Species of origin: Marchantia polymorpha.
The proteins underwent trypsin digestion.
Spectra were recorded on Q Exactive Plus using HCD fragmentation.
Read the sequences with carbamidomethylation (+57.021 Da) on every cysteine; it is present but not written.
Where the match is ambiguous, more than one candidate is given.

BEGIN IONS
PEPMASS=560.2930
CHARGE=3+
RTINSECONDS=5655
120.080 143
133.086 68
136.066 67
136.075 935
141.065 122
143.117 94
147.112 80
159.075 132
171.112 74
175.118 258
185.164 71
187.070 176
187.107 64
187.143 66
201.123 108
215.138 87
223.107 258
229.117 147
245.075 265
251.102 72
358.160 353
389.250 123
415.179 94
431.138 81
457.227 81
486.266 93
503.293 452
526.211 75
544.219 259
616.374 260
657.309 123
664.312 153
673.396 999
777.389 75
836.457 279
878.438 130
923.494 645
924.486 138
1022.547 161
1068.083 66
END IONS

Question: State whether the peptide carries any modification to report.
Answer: No, none.

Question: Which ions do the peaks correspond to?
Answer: 175.118 -> y1 | 389.250 -> y3 | 503.293 -> y4 | 616.374 -> y5 | 673.396 -> y6 | 836.457 -> y7 | 923.494 -> y8 | 1022.547 -> y9 | 187.070 -> b2 | 415.179 -> b4 | 544.219 -> b5 | 657.309 -> b6 | 486.266 -> y4-NH3 | 526.211 -> b5-H2O | 159.075 -> a2 | 143.117 -> int(GL-CO) | 171.112 -> int(GL) | 187.107 -> int(VS) | 187.143 -> int(TI-CO) | 201.123 -> int(DI-CO) | 215.138 -> int(TI) | 223.107 -> int(SY-CO) | 229.117 -> int(DI) | 245.075 -> int(DE) | 251.102 -> int(SY) | 358.160 -> int(IDE) | 457.227 -> int(DEIV) | 136.075 -> Imm-Y

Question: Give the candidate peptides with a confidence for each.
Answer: ADIDEIVSYGLNTIR
ID confidence: 0.99

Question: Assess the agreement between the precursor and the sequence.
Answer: A theoretical m/z of 560.2931 puts the error at -0.1 ppm.

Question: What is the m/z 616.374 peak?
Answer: Identity of m/z 616.374: y5 - the last 5 residues (LNTIR), charge 1+.

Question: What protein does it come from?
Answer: glucan 1,3-beta-glucosidase (MARPO_0180s0004, A0A2R6W1Y7), residues 88 to 102.

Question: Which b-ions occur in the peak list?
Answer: b2, b4, b5 and b6.